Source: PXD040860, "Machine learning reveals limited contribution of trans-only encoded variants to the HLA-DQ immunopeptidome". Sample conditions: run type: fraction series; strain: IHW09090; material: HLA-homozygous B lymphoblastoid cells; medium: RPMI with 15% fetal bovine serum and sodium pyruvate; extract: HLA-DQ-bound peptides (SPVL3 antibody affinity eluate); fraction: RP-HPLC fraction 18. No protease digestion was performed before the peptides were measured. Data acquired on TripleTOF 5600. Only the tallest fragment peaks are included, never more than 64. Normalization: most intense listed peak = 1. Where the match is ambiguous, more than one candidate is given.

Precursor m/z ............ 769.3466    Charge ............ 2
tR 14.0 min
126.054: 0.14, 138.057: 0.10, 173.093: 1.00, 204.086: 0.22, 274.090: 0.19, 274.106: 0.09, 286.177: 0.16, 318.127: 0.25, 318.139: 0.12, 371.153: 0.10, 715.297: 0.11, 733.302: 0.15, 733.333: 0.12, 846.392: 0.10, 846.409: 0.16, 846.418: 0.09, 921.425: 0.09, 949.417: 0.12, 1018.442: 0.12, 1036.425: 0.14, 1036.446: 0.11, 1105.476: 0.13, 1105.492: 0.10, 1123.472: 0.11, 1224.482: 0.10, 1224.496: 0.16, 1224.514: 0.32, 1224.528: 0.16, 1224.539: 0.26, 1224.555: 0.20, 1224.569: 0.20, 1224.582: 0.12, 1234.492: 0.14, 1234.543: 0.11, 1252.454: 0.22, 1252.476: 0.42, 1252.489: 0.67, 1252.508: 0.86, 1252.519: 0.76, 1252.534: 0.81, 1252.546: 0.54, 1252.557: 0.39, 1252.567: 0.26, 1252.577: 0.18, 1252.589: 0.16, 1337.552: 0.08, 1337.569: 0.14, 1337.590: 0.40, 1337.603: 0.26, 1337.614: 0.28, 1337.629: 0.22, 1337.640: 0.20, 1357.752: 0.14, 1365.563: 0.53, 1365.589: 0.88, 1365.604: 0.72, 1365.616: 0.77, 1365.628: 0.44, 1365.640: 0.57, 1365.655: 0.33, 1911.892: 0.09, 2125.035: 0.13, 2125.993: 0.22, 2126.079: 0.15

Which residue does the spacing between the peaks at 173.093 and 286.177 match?
A gap of 113.084 fits leucine or isoleucine (L/I), residue mass 113.084.

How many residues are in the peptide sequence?
15 residues.

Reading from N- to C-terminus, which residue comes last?
The residue is glycine (G).

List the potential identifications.
DTDRSGTICSSELPG [0.99]

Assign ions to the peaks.
mz,ion
173.09,y2
286.18,y3
733.30,b7
846.39,b8
949.42,b9
1036.45,b10
1123.47,b11
1252.51,b12
1365.59,b13
715.30,b7-18
1018.44,b10-18
1105.48,b11-18
1234.49,b12-18
1224.51,a12
1337.60,a13

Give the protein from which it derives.
Calpain small subunit 1 (CAPNS1, P04632), residues 182 to 196.

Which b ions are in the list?
b7, b8, b9, b10, b11, b12 and b13.